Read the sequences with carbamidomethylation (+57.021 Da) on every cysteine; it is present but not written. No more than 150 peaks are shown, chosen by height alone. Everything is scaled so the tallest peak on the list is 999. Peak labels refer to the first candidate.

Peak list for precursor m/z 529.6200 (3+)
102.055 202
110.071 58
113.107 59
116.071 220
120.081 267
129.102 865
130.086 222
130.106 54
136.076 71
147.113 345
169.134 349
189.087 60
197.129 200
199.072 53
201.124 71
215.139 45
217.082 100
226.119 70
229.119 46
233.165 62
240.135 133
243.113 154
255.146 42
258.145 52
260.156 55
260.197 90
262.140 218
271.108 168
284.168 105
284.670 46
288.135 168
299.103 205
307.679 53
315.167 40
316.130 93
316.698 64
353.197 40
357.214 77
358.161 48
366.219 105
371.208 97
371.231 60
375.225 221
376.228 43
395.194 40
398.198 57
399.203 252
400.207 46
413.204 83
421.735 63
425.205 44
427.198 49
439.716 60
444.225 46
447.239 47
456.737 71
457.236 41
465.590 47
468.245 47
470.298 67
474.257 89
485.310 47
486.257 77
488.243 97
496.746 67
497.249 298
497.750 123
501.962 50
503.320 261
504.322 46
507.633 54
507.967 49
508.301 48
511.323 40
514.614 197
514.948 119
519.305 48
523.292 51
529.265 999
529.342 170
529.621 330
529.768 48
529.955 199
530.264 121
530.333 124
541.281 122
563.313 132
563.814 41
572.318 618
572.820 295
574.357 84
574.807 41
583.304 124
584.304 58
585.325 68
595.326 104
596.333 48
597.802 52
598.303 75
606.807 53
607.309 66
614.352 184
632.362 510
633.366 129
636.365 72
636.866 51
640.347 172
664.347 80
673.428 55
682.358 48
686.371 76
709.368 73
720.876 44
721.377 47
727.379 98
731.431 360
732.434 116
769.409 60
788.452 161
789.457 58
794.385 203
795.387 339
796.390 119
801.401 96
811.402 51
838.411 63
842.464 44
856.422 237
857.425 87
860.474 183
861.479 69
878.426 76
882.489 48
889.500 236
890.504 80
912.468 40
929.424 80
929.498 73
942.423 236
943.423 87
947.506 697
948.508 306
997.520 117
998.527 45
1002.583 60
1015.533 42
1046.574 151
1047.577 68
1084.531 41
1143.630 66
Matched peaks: 147.11 y1 +K; 262.14 y2 +N(+0.98); 375.23 y3 +L; 503.32 y4 +K; 731.43 y6 +DI; 366.22 y6^2; 860.47 y7 +E; 129.10 y1-18; 130.09 y1-17; 485.31 y4-18; 357.21 y6-18^2; 842.46 y7-18; 421.74 y7-18^2; 597.80 b10-17^2; 102.06 Imm-E; 130.11 y1-18 M+1; 376.23 y3 M+1; 504.32 y4 M+1; 598.30 b10-17^2 M+1; 732.43 y6 M+1; 861.48 y7 M+1
Candidates: {"(+42.01)-NIDKNVEDIKLN(+0.98)K picked at isotope +1": "very likely, 90%"}
Modifications: acetylation on the N-terminus and deamidation on N12 | Elemental formula: C68H116N18O25 | Intensity explained: 19%

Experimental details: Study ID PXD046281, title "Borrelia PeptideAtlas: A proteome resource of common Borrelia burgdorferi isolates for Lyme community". The sample derives from Borreliella burgdorferi. Sample conditions: run type: fraction series; strain: B31-5A4; extract: total proteome, high pH reversed-phase fractionation; fraction: fraction 12.